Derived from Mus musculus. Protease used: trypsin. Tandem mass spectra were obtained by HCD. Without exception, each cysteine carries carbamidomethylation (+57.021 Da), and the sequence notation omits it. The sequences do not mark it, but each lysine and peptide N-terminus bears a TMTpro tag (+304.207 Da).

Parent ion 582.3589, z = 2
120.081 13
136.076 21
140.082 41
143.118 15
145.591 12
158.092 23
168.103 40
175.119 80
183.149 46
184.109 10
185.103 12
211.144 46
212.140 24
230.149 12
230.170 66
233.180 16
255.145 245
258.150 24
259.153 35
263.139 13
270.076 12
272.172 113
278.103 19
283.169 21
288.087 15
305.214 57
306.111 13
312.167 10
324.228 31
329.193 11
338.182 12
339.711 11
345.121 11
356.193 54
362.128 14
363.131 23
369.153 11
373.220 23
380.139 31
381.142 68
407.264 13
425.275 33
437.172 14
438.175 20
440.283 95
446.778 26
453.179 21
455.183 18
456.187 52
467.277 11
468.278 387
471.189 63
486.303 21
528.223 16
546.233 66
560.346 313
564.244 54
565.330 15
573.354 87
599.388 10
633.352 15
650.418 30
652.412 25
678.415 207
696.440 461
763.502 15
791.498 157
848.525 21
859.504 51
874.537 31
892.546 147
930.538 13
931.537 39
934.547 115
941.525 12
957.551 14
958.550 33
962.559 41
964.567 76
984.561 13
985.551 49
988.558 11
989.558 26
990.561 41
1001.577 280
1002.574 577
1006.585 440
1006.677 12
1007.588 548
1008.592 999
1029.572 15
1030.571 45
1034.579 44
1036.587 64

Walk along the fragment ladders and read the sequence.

From precursor m/z 582.3589 and charge 2+, the neutral mass comes to 1162.703 Da.

We read the y series from the C-terminus, starting from water plus a proton (19.018):
y1 175.119: +156.101 = R
y2 272.172: +97.053 = P
y3 373.220: +101.048 = T
y4 486.303: +113.083 = L/I
y5 599.388: +113.085 = L/I
y6 696.440: +97.052 = P
How far from the last y ion to MH+? 467.27 = Y with the terminal +304.21

The b series goes from the N-terminus, and its starting value is a proton (1.007):
b1 468.278: +467.271 = Y with the terminal +304.21
b2 565.330: +97.052 = P
b3 678.415: +113.085 = L/I
b4 791.498: +113.083 = L/I
b5 892.546: +101.048 = T
MH+ - H2O - last b ion: 253.15 = a mass that would fit P + R

The match is YPIITPR (calculated mass 1162.703 Da). Telling L from I takes more than these masses.

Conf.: 0.99
Assigned peaks: imm(Y) (136.076), y1-NH3 (158.092), y1 (175.119), y2-NH3 (255.145), y2 (272.172), tag ion (305.214), internal PII (324.228), y3-NH3 (356.193), y3 (373.220), internal PIIT (425.275), a1 (440.283), b1 (468.278), y4 (486.303), b2 (565.330), prec-H2O^2 (573.354), y5 (599.388), a3 (650.418), b3 (678.415), y6 (696.440), a4 (763.502), b4 (791.498), b5-H2O (874.537), b5 (892.546)